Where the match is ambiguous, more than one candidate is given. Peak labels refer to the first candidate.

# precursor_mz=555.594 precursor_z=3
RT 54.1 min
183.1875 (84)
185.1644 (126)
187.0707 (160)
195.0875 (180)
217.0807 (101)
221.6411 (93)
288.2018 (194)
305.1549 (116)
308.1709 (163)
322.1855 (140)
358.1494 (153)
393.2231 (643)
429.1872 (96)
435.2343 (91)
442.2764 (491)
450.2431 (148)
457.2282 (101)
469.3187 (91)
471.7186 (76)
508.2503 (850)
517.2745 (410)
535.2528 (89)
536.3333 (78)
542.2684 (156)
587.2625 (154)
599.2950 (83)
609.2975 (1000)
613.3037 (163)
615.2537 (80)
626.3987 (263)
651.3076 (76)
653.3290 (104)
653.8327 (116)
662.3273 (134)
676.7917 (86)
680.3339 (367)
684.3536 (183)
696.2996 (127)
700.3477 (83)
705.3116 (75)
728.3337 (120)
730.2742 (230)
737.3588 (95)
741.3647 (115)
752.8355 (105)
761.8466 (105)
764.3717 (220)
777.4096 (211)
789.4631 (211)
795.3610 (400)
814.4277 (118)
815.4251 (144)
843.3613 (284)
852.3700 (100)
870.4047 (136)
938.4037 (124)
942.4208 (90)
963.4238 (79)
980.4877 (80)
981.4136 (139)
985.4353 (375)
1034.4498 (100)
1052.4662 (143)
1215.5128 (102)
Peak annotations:
322.1855 y2
393.2231 y3
508.2503 y4
609.2975 y5
305.1549 y5^2
680.3339 y6
795.3610 y7
981.4136 y9
1052.4662 y10
1215.5128 y11
676.7917 y12^2
705.3116 y13^2
761.8466 y14^2
450.2431 b4
613.3037 b5
684.3536 b6
741.3647 b7
870.4047 b8
985.4353 b9
662.3273 y6-H2O
963.4238 y9-H2O
1034.4498 y10-H2O
696.2996 y13-H2O^2
752.8355 y14-H2O^2
187.0707 int GE
195.0875 int GH
217.0807 int TD
308.1709 int IGH
358.1494 int GHY
429.1872 int GHYA
Sequence: [+43.0058]-VIGHYAGEDATDAFR - confident, 99%
PTMs: carbamylation on the N-terminus; Molecular formula: C72H105N21O25; Explained intensity: 57%; Backbone bonds with an ion: 13 of 14; Measured neutral mass: 1663.760 Da; Residues whose order the peaks leave open: F14-R15

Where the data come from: Sample species: Homo sapiens. Sample details: strain: BT-474; material: cultured breast cancer cells; extract: full proteome, hydrophilic strong anion exchange fractionation; fraction: 20. Proteins were digested with trypsin. Fragmentation was carried out by HCD.